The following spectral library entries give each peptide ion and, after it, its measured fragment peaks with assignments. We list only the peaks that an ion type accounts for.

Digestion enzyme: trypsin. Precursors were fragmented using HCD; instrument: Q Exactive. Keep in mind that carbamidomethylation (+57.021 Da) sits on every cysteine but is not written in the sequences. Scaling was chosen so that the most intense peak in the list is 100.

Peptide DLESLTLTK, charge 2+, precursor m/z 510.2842
74.061 2 immonium T
84.045 6 immonium E-H2O
84.081 4 immonium K-NH3
86.097 40 immonium L/I
88.040 3 a1
102.055 5 immonium E
129.102 10 y1-H2O
130.086 3 y1-NH3
147.113 7 y1
187.143 3 internal LT-CO
197.128 3 internal LT-H2O
201.123 100 a2
215.139 7 internal LT
229.118 17 b2
230.149 2 y2-H2O
243.133 4 internal LE
248.160 11 y2
284.160 2 internal SLT-H2O
302.170 2 internal SLT
358.160 2 b3
361.243 5 y3
462.291 6 y4
575.377 3 y5
662.408 12 y6
773.437 4 y7-H2O
791.449 13 y7
Match confidence: high, 99%